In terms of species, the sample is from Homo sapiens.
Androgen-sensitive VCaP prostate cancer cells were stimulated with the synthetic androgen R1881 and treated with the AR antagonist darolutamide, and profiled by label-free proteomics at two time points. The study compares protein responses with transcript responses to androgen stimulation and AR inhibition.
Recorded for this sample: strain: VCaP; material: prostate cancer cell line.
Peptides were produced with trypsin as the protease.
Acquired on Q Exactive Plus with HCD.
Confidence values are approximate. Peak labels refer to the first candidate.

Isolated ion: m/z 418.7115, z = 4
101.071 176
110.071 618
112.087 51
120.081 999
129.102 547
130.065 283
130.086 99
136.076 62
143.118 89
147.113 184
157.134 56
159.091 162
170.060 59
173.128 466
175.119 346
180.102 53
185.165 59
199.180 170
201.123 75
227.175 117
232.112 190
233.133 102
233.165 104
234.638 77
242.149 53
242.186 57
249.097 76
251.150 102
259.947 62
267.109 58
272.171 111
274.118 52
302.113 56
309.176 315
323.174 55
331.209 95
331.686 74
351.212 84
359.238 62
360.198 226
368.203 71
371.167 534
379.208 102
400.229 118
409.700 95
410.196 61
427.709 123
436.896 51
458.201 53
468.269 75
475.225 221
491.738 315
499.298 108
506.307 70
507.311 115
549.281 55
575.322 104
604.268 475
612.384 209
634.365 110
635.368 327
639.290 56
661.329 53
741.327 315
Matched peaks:
m/z 175.119: y(1)
m/z 360.198: y(3)
m/z 475.225: y(4)
m/z 604.268: y(5)
m/z 741.327: y(6)
m/z 371.167: y(6) 2+
m/z 427.709: y(7) 2+
m/z 491.738: y(9) 2+
m/z 242.186: b(2)
m/z 458.201: y(4)-NH3
m/z 242.149: int GAL
m/z 249.097: int HE-H2O
m/z 251.150: int LH
m/z 267.109: int HE
m/z 274.118: int DW-CO
m/z 302.113: int DW
m/z 379.208: int GALH
m/z 110.071: Imm-H
m/z 112.087: Imm-R-NH3
m/z 120.081: Imm-F
m/z 159.091: Imm-W
Possible peptides: {"LKDWFGALHEDANR": "99%"}
Modifications: none | Molecular formula: C75H110N22O22 | Calculated monoisotopic mass: 1670.8165 Da | Error: +0.2 ppm | Matched intensity: 48% | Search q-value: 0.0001 | Protein: Testican-1 (SPOCK1, Q08629) | Location: 210-223 | Precursor neutral mass: 1670.817 Da